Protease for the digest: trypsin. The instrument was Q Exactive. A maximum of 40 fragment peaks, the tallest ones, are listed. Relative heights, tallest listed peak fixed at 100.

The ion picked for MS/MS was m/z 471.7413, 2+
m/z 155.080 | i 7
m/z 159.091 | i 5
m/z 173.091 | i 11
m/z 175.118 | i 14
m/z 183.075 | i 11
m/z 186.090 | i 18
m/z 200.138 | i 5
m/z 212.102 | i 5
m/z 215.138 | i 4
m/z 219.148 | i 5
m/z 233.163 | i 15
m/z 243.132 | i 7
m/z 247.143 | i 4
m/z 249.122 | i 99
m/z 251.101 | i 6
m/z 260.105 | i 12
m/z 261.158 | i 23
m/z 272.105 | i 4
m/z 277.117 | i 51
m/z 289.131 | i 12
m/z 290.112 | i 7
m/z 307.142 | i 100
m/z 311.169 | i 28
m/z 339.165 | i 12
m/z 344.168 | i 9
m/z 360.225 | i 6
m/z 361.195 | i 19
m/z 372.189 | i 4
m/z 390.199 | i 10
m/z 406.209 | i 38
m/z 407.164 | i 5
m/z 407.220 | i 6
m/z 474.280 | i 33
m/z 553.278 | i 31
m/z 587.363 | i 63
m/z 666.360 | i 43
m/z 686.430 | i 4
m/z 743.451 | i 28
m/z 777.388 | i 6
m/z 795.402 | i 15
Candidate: FELFVCGK (strong)
Modified residues: none; Elemental formula: C45H67N9O11S; Calculated monoisotopic mass: 941.4681 Da; Matched intensity: 63%; Bonds covered: 5 of 7; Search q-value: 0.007; Measured neutral mass: 941.468 Da
Ion assignments: 215.138 (int EL-CO), 219.148 (int FV-CO), 233.163 (int LF-CO), 243.132 (int EL), 247.143 (int FV), 249.122 (a2), 260.105 (int VCG), 261.158 (int LF), 277.117 (b2), 289.131 (y3-H2O), 290.112 (y3-NH3), 307.142 (y3), 360.225 (int LFV), 372.189 (b3-H2O), 390.199 (b3), 406.209 (y4), 553.278 (y5), 666.360 (y6), 777.388 (y7-H2O), 795.402 (y7)